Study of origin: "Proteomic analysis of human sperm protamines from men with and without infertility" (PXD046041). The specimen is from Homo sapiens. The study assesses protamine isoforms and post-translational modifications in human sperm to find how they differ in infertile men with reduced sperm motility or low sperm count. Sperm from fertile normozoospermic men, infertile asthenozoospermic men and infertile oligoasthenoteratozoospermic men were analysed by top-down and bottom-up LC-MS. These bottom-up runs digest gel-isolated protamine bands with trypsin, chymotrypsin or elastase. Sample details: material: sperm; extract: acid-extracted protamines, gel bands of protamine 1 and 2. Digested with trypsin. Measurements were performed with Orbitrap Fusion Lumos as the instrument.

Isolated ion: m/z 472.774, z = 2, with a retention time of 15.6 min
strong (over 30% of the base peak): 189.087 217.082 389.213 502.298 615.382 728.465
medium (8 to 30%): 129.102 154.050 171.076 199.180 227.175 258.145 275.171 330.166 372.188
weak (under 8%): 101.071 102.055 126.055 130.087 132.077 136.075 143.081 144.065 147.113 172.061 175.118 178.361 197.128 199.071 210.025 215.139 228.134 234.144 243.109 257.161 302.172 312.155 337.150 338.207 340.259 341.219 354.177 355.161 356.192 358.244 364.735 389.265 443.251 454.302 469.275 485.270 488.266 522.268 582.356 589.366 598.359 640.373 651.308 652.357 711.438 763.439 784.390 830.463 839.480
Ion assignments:
147.113  y1 +K
275.171  y2 +Q
389.213  y3 +N
502.298  y4 +L
615.382  y5 +L
728.465  y6 +I
364.735  y6^2+
217.082  b2 +SE
330.166  b3 +I
443.251  b4 +L
129.102  y1-18
130.087  y1-17
257.161  y2-18
258.145  y2-17
372.188  y3-17
485.270  y4-17
598.359  y5-17
711.438  y6-17
199.071  b2-18
312.155  b3-18
189.087  a2
302.172  a3
199.180  int(IL-28)
227.175  int(IL)
228.134  int(LN)
243.109  int(NQ)
340.259  int(ILL)
341.219  int(LLN)
356.192  int(LNQ)
454.302  int(ILLN)
469.275  int(LLNQ)
101.071  imm Q
102.055  imm E
Best match: SEILLNQK
Match probability: 0.99
Modified residues: none | Elemental formula: C41H73N11O14 | Monoisotopic mass: 943.5338 Da | Explained intensity: 83% | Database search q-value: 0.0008 | Neutral mass: 943.533 Da | Order not shown by the fragments: S1-E2